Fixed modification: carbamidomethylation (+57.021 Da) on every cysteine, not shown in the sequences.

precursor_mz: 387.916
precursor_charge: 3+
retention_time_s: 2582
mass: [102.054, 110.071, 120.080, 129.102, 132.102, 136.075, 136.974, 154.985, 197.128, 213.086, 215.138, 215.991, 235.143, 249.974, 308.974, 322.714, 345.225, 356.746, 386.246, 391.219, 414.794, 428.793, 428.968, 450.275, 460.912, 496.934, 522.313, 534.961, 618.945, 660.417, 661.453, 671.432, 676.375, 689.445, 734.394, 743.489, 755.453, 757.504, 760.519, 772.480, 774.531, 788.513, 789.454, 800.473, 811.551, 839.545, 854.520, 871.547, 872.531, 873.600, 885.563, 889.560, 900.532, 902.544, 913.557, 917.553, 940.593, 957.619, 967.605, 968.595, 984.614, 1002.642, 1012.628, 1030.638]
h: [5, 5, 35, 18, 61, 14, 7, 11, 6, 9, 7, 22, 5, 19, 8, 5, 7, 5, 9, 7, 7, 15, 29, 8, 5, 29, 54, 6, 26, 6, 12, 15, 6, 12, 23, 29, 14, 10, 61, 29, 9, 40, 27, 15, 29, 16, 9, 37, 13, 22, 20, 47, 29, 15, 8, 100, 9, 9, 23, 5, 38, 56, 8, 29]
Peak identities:
| m/z | ion |
|---|---|
| 102.054 | immonium E |
| 132.102 | y1 |
| 136.075 | immonium Y |
| 345.225 | b5(2+) |
| 386.246 | b6-NH3(2+) |
| 450.275 | b7-H2O(2+) |
| 661.453 | a5 |
| 671.432 | b5-H2O |
| 689.445 | b5 |
| 760.519 | a6 |
| 788.513 | b6 |
| 889.560 | a7 |
| 900.532 | b7-NH3 |
| 902.544 | y7-H2O |
| 917.553 | b7 |
| 1002.642 | a8 |
| 1012.628 | b8-H2O |
| 1030.638 | b8 |
Likeliest peptide: KLRKYVELL
Est. probability: 0.95
Modified residues: none | Calculated mass: 1160.7281 Da | Bond coverage: 4 of 8 | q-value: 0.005 | From protein: Inactive ubiquitin thioesterase OTULINL (OTULINL, Q9NUU6) | Residues the ladder does not order: K1-Y5

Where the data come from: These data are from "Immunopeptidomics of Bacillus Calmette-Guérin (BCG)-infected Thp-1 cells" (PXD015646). Recorded for this sample: organism: Homo sapiens infected with Mycobacterium bovis BCG; strain: THP-1; material: macrophage-like cells (PMA-differentiated); treatment: infection with BCG-GFP; extract: HLA class I-bound peptides (W6/32 immunoprecipitation); fraction: pooled even HPLC fractions. Was there a digestion step? No, the peptides were measured without protease treatment. Instrument for these spectra: Orbitrap Fusion Lumos.